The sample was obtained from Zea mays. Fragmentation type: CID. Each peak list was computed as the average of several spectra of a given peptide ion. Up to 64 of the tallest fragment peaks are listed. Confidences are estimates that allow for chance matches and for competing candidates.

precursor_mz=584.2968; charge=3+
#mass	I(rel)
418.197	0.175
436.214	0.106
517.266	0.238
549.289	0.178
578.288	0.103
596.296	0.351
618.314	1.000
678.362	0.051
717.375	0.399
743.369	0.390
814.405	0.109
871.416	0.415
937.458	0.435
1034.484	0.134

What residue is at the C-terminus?
Arginine (R)

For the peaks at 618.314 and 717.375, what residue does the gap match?
Measured gap 99.061 versus residue mass 99.068: a match to valine (V).

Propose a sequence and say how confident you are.
SPPVSQFAGYVTVNER
Chance of being right: 0.98

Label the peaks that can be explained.
- 418.197: y3+
- 517.266: y4+
- 578.288: y10++
- 596.296: b6+
- 618.314: y5+
- 717.375: y6+
- 743.369: b7+
- 814.405: b8+
- 871.416: b9+
- 937.458: y8+
- 1034.484: b10+

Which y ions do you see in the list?
y3, y4, y5, y6, y8 and y10.